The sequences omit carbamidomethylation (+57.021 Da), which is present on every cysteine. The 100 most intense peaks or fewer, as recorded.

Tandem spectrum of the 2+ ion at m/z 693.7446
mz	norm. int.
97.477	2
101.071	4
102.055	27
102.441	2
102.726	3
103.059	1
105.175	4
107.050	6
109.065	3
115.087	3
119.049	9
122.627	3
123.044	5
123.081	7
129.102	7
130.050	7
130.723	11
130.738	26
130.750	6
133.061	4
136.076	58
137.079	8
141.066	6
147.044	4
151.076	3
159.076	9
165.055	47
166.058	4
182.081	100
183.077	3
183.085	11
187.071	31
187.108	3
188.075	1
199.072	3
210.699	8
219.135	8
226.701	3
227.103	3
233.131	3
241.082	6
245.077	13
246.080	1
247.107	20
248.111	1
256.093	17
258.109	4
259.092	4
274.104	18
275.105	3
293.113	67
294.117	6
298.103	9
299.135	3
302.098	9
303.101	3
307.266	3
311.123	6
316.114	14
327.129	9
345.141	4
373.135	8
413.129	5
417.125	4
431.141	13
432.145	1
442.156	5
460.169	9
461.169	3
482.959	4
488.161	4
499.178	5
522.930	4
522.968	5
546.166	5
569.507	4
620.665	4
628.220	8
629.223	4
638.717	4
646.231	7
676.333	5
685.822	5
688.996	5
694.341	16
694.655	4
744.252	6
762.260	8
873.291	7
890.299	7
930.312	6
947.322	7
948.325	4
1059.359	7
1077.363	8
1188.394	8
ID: ADSADGEDEGEEY [0.99]
Calculated monoisotopic mass: 1385.4743 Da
Matched intensity: 59%
Protein match: Tubulin alpha-1C chain (TUBA1C, Q9BQE3)
Position in protein: 437-449
Species: Homo sapiens
Observed mass: 1385.475 Da
Residues whose order the peaks leave open: A1-D2, G6-E7, D8-E9
Peak annotations: 102.055 imm(E), 103.059 imm(E) 13C, 136.076 imm(Y), 137.079 imm(Y) 13C, 159.076 a2, 182.081 y1, 183.085 y1 13C, 187.071 b2, 188.075 b2 13C, 241.082 internal EE-H2O, 245.077 internal ED, 246.080 internal ED 13C, 256.093 b3-H2O, 259.092 internal EE, 274.104 b3, 275.105 b3 13C, 293.113 y2-H2O, 294.117 y2-H2O 13C, 298.103 internal EGE-H2O, 302.098 internal DGE, 303.101 internal DGE 13C, 311.123 y2, 316.114 internal EGE, 327.129 b4-H2O, 345.141 b4, 373.135 internal ADGE, 417.125 internal DGED, 431.141 internal GEDE, 432.145 internal GEDE 13C, 442.156 b5-H2O, 460.169 b5, 461.169 b5 13C, 499.178 b6-H2O, 628.220 b7-H2O, 629.223 b7-H2O 13C, 646.231 b7, 890.299 b9, 947.322 b10, 948.325 b10 13C

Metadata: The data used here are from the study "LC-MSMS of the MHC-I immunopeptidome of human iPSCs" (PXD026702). Species of origin: Homo sapiens. Sample details: strain: Fibro-iPSC; material: cells; treatment: untreated; extract: MHC class I immunoprecipitation (W6/32). The peptides were not produced by a protease digestion step. Instrument of acquisition: Q Exactive HF.